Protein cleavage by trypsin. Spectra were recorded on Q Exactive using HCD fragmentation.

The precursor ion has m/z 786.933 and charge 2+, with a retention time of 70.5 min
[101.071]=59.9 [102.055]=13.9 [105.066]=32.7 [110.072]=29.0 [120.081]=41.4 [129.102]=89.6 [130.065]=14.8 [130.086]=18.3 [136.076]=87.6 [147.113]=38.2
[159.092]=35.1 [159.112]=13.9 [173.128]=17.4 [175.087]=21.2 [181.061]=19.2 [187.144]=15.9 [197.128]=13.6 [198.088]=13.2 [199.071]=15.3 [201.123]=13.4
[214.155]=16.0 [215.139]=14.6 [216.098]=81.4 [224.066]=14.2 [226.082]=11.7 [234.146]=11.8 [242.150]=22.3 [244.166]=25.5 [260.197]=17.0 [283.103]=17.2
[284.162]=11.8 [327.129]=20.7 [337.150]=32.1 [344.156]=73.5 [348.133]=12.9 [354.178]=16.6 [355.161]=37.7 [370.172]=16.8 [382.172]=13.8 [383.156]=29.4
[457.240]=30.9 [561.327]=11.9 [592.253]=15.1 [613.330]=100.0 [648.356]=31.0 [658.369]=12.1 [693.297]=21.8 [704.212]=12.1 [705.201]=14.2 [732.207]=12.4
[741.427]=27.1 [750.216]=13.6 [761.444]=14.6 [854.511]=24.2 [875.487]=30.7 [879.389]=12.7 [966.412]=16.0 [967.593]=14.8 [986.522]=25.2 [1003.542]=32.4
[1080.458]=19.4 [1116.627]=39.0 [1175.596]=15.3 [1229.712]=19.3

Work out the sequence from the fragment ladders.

The precursor's neutral mass is 1571.851 Da, given m/z 786.933 and charge 2+.

y ions, from the C-terminus, starting at water plus a proton (19.018):
y1 147.113: +128.095 = K
y2 260.197: +113.084 = L/I
y ion 561.327: +301.130 = a gap, left open
y ion 648.356: +87.029 = S
y ion 761.444: +113.088 = L/I
y ion 875.487: +114.043 = N
y ion 1003.542: +128.055 = Q
y ion 1116.627: +113.085 = L/I
y ion 1229.712: +113.085 = L/I
The whole peptide (MH+) lies 343.15 above the last y ion, matching a gap, left open

From the N-terminus, the b series, with one proton (1.007) as its origin:
b2 216.098: +215.091 = a gap consistent with N + T, or Q + S
b3 344.156: +128.058 = Q
b4 457.240: +113.084 = L/I

Combined: [215.091 Da]QLLQNLS[301.130 Da]LK. These steps give only the mass of each gap. Leu and Ile weigh the same, so both are written L.

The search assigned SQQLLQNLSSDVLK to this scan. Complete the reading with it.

215.091 = SQ (calculated 215.091)
301.130 = SDV (calculated 301.127)
Total: 1571.852 Da calculated, 1571.851 Da from the precursor.

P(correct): 99%
Fragment matches:
ion	m/z
Imm-Q	101.071
y1-H2O	129.102
y1-NH3	130.086
y1	147.113
b2-H2O	198.088
b2-NH3	199.071
b2	216.098
y2	260.197
b3-NH3	327.129
b3	344.156
b4	457.240
y5	561.327
y6	648.356
y7	761.444
y8	875.487
y9-NH3	986.522
y9	1003.542
y10	1116.627
y11	1229.712